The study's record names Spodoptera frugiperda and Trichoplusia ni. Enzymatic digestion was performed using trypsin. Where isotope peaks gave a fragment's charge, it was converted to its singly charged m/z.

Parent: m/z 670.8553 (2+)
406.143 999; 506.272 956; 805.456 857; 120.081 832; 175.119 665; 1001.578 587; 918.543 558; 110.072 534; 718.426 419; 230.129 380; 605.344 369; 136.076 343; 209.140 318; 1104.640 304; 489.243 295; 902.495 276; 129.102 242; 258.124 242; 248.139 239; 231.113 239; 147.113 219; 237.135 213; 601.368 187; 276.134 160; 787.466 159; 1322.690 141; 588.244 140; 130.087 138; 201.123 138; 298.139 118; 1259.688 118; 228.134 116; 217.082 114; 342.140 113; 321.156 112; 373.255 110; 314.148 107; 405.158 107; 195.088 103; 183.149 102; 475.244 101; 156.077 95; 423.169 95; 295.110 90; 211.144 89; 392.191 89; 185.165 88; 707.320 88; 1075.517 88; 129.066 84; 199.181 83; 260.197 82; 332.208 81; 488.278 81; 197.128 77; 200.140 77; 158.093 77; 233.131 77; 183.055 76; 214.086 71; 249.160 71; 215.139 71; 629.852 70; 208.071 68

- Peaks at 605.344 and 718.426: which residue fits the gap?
  It works out to 113.082, which fits leucine or isoleucine (L/I) (residue mass 113.084).

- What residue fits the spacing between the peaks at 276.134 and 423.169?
  A difference of 147.035 is observed; it matches methionine (M) with oxidation, residue mass 147.035.

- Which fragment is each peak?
  y1 175.119, y4 506.272, y5 605.344, y6 718.426, y7 805.456, y8 918.543, b2 276.134, b3 423.169, y1-NH3 158.093, y3-NH3 392.191, y4-NH3 489.243, y9-CH4SO 1001.578, b2-H2O 258.124, b3-H2O 405.158, b3-NH3 406.143, a2 248.139, internal-VP 197.128, internal-LS 201.123, internal-FM(ox) 295.110, Imm-F 120.081

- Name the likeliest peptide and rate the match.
  QFM(ox)LSLVPSFR, 0.99

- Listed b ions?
  b2 and b3.

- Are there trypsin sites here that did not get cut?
  No.

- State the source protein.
  SFRICE_021759 (SFRICE_021759, A0A2H1W8X3, Spodoptera frugiperda), residues 296 to 306 (other genes whose proteins hold it: 2).

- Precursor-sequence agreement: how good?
  That is an error of +0.2 ppm, since the calculated m/z is 670.8552.